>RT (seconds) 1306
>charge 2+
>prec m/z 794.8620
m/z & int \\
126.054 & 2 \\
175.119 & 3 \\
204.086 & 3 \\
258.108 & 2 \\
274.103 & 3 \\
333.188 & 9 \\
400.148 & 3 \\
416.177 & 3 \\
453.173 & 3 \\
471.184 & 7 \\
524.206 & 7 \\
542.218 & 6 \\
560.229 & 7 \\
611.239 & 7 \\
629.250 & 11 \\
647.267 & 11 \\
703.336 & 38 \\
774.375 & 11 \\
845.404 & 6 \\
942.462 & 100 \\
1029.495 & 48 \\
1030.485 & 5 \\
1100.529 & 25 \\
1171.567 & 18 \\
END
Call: GSSGEAASPAAPSADASR
Chance of being right: 0.99
Modified residues: none; Elemental formula: C62H101N21O28; Explained intensity: 91%; Backbone bonds with an ion: 9 of 17; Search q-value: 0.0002; Protein's organism: Toxoplasma gondii; Neutral mass: 1587.709 Da
Labelled peaks:
y1: 175.12
int GEA: 258.11
int SGE: 274.10
y3: 333.19
b5-H2O: 400.15
b6-H2O: 471.18
b7-H2O: 542.22
b7: 560.23
b8-H2O: 629.25
b8: 647.27
y7: 703.34
y8: 774.38
y9: 845.40
y10: 942.46
y11: 1029.50
y12: 1100.53
y13: 1171.57

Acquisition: Organism: Toxoplasma gondii RH. Conditions of this sample: strain: RH Δku80 TATi; material: tachyzoites; treatment: biotin; dose: 150 µM; time: 24 h; medium: ED1 medium in human foreskin fibroblasts; extract: streptavidin pulldown. The sample was digested using trypsin. The peptides were measured on Q Exactive.